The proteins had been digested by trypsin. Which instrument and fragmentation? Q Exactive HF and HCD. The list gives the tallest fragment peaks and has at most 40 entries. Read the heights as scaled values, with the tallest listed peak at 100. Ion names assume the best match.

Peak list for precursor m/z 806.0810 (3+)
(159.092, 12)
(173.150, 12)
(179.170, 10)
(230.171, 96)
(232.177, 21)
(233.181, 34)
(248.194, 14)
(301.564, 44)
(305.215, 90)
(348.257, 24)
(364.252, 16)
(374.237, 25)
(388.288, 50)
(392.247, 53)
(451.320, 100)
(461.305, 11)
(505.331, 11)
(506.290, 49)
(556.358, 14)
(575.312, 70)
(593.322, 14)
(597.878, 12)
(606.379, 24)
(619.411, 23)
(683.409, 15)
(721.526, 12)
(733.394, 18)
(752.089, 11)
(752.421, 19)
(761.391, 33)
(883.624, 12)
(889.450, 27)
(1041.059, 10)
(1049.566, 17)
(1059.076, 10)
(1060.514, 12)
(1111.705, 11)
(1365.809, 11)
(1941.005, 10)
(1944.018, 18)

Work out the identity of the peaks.
451.320	y1
305.215	whole tag
575.312	b3-H3PO4
392.247	b1
506.290	b2
761.391	b4-H3PO4
889.450	b5-H3PO4
364.252	a1
556.358	y5 2+
883.624	y2
1060.514	b7-H3PO4
159.092	immonium W
1365.809	y8-CH4SO
1111.705	y5

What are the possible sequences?
[+304.2071]-SNS[+79.9663]WQGNM[+15.9949]GGNK[+304.2071]K[+304.2071]
Estimated probability: 99%

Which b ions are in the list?
b1 and b2.

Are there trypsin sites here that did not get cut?
Cleavage was missed after K12, for a total of 1.

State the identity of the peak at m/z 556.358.
The identity of the m/z 556.358 peak is y5 2+: the last 5 residues (GGNKK), charge 2+.